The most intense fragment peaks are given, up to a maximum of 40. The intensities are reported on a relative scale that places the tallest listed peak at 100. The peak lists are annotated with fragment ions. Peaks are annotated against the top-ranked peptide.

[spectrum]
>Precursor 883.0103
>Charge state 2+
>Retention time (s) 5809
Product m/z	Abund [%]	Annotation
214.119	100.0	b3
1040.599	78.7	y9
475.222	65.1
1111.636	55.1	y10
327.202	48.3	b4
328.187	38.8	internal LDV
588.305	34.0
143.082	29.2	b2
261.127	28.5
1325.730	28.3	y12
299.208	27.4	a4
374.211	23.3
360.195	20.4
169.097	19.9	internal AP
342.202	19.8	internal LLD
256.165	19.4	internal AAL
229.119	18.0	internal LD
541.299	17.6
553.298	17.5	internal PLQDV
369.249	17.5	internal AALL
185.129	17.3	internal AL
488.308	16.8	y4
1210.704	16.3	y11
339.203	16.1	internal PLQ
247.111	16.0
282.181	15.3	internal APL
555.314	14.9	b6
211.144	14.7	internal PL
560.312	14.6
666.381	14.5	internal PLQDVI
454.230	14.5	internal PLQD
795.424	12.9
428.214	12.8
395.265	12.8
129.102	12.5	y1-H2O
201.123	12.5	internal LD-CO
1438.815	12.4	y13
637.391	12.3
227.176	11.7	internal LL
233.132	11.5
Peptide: AAALLDVAPLQDVIEVK
Assignment confidence: confident
Modifications: none | Calculated mass: 1764.0033 Da | Precursor mass error: +1.6 ppm | Share of listed intensity explained: 72% | Bonds covered: 8 of 16 | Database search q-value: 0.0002 | Measured neutral mass: 1764.006 Da | Residues whose order the peaks leave open: P9-V13, I14-K17

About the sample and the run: Proteolytic enzyme: trypsin. The measurements were made on Q Exactive.